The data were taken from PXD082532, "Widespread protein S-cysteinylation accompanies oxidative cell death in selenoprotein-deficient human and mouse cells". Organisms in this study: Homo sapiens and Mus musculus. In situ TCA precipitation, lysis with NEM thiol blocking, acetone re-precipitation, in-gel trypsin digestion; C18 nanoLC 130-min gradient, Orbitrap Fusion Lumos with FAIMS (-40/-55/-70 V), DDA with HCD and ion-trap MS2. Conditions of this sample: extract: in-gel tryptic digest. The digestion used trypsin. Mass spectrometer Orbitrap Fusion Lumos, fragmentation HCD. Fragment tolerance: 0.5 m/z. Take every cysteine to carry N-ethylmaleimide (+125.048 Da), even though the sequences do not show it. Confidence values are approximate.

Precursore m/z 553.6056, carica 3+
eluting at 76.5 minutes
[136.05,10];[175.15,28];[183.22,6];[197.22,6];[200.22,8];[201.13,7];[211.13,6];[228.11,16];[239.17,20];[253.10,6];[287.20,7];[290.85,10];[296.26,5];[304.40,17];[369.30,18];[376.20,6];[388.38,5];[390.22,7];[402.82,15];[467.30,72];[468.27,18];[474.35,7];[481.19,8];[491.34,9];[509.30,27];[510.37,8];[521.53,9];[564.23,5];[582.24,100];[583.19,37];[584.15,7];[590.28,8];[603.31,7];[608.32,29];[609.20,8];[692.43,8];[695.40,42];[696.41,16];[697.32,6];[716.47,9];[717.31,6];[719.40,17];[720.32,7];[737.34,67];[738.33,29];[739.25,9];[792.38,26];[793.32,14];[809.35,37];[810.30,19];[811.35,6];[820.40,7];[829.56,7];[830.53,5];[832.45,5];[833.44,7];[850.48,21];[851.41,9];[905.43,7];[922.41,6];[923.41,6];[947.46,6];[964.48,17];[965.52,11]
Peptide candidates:
1) [+42.0106]-LTHDVELNLDYER - 0.65
Observed mass: 1657.795 Da
Fragment ions:
mz,ion
175.15,y1
467.30,y3
582.24,y4
695.40,y5
809.35,y6
922.41,y7
509.30,b4
608.32,b5
737.34,b6
369.30,b6(2+)
850.48,b7
964.48,b8
287.20,y2-NH3
564.23,y4-H2O
792.38,y6-NH3
905.43,y7-NH3
239.17,b2-H2O
376.20,b3-H2O
491.34,b4-H2O
590.28,b5-H2O
719.40,b6-H2O
832.45,b7-H2O
947.46,b8-NH3
136.05,imm Y
468.27,y3 M+1
510.37,b4 M+1
583.19,y4 M+1
609.20,b5 M+1
696.41,y5 M+1
720.32,b6-H2O M+1
738.33,b6 M+1
793.32,y6-NH3 M+1
810.30,y6 M+1
851.41,b7 M+1
965.52,b8 M+1